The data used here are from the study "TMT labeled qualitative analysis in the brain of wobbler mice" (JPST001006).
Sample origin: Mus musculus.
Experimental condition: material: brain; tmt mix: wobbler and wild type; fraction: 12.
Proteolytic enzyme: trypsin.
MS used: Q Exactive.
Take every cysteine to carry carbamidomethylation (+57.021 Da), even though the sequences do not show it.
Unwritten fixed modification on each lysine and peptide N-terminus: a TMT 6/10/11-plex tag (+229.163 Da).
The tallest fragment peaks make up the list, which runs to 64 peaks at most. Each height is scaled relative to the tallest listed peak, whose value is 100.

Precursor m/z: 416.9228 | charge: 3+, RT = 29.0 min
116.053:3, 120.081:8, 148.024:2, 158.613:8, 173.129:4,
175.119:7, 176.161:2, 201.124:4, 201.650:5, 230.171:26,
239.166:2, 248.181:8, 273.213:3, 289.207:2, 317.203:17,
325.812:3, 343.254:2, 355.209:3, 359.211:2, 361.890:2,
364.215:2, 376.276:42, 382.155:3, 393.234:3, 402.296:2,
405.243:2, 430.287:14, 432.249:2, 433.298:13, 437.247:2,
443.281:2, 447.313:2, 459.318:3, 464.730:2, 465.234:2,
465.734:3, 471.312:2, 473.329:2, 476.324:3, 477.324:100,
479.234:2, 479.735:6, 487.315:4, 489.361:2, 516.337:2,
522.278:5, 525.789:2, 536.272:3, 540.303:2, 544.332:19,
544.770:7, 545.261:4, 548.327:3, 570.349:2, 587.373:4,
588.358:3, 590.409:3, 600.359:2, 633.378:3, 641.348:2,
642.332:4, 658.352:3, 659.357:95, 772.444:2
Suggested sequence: SLNDITK
ID confidence: 99%
Error: -2.0 ppm | Share of listed intensity explained: 67% | Bond coverage: 6 of 6 | Protein: ATP synthase peripheral stalk subunit OSCP, mitochondrial (Atp5po, Q9DB20) | Organism: Mus musculus | Observed mass: 1247.747 Da
Peak labels: 230.171 is whole tag | 239.166 is y2^2 | 289.207 is a1 | 317.203 is b1 | 376.276 is y1 | 402.296 is a2 | 430.287 is b2 | 459.318 is y2-18 | 477.324 is y2 | 516.337 is a3 | 544.332 is b3 | 590.409 is y3 | 641.348 is b4-18 | 642.332 is b4-17 | 659.357 is b4 | 772.444 is b5